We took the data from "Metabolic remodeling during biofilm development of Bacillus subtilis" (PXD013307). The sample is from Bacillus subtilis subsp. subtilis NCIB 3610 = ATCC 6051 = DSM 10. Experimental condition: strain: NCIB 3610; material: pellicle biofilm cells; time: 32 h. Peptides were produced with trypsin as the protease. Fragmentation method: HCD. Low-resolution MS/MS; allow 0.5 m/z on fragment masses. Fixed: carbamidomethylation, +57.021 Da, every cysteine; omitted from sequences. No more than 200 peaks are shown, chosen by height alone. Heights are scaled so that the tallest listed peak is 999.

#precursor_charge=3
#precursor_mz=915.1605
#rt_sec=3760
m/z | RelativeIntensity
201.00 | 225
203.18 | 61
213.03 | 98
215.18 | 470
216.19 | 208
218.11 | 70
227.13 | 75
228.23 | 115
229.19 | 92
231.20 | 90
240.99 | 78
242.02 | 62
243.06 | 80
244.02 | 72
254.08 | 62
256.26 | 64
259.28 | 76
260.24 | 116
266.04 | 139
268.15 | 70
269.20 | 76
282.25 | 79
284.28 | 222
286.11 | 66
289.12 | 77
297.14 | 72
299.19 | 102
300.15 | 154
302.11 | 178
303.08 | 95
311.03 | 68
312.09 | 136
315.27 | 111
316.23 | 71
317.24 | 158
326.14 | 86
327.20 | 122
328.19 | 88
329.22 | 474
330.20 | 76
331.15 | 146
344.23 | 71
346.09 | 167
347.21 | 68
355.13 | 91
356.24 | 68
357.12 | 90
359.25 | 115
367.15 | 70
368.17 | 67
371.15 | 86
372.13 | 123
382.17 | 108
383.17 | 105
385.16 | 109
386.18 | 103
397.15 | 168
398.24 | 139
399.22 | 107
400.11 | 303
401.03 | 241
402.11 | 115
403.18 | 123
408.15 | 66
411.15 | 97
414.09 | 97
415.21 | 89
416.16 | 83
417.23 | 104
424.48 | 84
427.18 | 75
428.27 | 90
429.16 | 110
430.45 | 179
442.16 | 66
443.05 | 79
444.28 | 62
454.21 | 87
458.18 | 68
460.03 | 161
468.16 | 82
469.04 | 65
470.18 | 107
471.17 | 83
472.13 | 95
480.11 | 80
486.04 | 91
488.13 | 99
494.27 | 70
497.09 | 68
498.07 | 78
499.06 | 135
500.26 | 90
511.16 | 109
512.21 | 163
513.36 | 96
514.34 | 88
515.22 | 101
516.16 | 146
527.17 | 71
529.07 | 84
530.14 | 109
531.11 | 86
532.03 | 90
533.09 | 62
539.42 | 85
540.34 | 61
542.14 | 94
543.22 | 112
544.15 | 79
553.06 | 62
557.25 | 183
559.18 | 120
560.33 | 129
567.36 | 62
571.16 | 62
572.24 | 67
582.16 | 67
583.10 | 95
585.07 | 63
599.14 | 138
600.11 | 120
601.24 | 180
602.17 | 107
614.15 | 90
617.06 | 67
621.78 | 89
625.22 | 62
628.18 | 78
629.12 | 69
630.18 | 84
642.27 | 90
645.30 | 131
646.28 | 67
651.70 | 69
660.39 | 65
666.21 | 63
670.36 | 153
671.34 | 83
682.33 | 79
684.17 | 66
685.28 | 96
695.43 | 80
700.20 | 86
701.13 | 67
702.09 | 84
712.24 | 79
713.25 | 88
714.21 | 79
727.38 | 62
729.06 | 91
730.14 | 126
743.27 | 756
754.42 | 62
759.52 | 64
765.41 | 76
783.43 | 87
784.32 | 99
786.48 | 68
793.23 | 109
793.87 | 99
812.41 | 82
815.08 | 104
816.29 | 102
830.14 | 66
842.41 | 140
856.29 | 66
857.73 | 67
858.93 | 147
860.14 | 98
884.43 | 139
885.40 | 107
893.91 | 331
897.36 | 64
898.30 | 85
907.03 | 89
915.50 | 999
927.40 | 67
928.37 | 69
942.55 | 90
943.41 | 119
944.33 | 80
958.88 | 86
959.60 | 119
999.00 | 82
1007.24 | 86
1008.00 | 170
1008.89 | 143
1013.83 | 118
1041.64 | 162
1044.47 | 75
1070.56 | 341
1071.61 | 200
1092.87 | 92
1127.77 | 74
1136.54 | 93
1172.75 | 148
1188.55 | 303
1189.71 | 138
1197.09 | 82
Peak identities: 260.24 [y2] | 359.25 [y3] | 557.25 [y4] | 670.36 [y5] | 783.43 [y6] | 884.43 [y7] | 1070.56 [y9] | 743.27 [y13(2+)] | 893.91 [y16(2+)] | 1172.75 [y21(2+)] | 215.18 [b2] | 329.22 [b3] | 400.11 [b4] | 671.34 [y5 iso1] | 1071.61 [y9 iso1]
Best candidate: TLNACGIEVAETPSVMGETLIK[Butyryl]VLK (medium) or TLNACGIEVAETPSVMGETLIKVLK[Butyryl] (very low)
Too few site-determining ions to place the modification firmly.
Neutral mass: 2742.460 Da